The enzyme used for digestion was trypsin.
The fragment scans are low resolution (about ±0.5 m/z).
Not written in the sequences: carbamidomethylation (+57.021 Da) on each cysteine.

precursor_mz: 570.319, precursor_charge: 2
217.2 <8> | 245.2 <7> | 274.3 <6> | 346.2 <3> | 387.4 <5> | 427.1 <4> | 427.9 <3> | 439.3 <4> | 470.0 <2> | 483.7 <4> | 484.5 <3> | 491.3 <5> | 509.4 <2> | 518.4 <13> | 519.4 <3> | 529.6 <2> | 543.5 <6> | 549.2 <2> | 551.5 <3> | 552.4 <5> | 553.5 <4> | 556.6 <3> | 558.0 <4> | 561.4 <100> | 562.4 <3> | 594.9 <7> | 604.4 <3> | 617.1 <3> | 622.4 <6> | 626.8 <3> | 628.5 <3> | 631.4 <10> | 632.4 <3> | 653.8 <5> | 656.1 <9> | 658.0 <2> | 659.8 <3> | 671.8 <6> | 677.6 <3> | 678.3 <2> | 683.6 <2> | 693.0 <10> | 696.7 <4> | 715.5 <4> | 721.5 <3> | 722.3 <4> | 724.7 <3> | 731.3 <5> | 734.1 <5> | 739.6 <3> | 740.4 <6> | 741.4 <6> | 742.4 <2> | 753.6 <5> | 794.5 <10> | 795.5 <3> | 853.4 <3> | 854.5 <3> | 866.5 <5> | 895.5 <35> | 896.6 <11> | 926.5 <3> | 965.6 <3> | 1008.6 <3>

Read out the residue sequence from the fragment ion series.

The 2+ precursor ion, m/z 570.319, has neutral mass 1138.623 Da.

For the y series, read from the C-terminus and start from water plus a proton (19.018):
y2 274.3: +255.3 = a gap that fits R + V (order open)
y3 387.4: +113.1 = L/I
y4 518.4: +131.0 = M
y5 631.4: +113.0 = L/I
y6 794.5: +163.1 = Y
y7 895.5: +101.0 = T
y8 1008.6: +113.1 = L/I
Difference between MH+ and the last y ion: 131.0 = M

b series, read from the N-terminus, beginning at a proton (1.007):
b2 245.2: +244.2 = a gap that fits D + E, or F + P, or L/I + M, or M(+15.99) + P (order open)
b3 346.2: +101.0 = T
b4 509.4: +163.2 = Y
b5 622.4: +113.0 = L/I
b7 866.5: +244.1 = a gap that fits D + E, or F + P, or L/I + M, or M(+15.99) + P (order open)
b8 965.6: +99.1 = V
Difference between MH+ less water and the last b ion: 156.0 = R

Sequence matched: MLTYLMLVR (theoretical mass 1138.624 Da). These steps cannot tell L from I.

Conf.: secure, 99%
Peak labels: 561.4 [parent-H2O²⁺], 895.5 [y7], 518.4 [y4], 896.6 [y7 M+1], 794.5 [y6], 631.4 [y5], 217.2 [a2], 245.2 [b2], 622.4 [b5], 274.3 [y2], 866.5 [b7], 387.4 [y3], 491.3 [b4-H2O], 346.2 [b3], 519.4 [y4 M+1], 965.6 [b8], 1008.6 [y8], 604.4 [b5-H2O], 795.5 [y6 M+1], 632.4 [y5 M+1], 509.4 [b4]